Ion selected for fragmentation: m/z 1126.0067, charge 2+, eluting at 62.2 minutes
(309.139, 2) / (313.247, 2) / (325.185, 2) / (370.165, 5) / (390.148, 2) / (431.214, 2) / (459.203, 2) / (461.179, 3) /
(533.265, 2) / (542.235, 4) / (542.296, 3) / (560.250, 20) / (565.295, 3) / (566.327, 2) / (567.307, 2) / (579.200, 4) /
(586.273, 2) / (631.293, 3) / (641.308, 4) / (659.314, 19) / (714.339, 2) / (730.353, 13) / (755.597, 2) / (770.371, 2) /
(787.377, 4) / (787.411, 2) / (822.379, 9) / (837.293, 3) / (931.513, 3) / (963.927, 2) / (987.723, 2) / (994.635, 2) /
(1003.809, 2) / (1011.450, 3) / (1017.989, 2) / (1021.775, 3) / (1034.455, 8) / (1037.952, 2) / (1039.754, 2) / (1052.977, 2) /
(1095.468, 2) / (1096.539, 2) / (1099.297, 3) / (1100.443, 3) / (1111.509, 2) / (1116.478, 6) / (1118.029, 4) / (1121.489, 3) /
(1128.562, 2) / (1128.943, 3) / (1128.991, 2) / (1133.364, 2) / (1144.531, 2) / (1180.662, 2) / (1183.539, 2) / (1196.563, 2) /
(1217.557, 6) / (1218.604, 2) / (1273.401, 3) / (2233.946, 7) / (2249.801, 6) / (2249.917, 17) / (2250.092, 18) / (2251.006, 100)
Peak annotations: {"VAGP internal": 325.185, "b3": 390.148, "QC[+57.0215]AV internal": 459.203, "b4": 461.179, "b5-H2O": 542.235, "b5": 560.250, "y5": 565.295, "b6-H2O": 641.308, "b6": 659.314, "b7": 730.353, "b8": 787.377, "y7": 822.379, "y19++": 1011.450, "y9": 1034.455, "b12": 1217.557, "p": 2251.006}
First choice: TQC[+57.0215]AVVAGPDAFPDPC[+57.0215]PGTYK
Confidence: very strong
PTMs: carbamidomethylation on C3 and carbamidomethylation on C16
Calculated mass: 2250.0085 Da
Backbone bonds with an ion: 10 of 20
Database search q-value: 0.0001
Stretches of unproven order: T1-Q2, P9-F12, P13-D14, P15-C16, P17-K21

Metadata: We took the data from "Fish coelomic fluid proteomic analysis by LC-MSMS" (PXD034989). Digestion was done with trypsin. Measured on timsTOF Pro.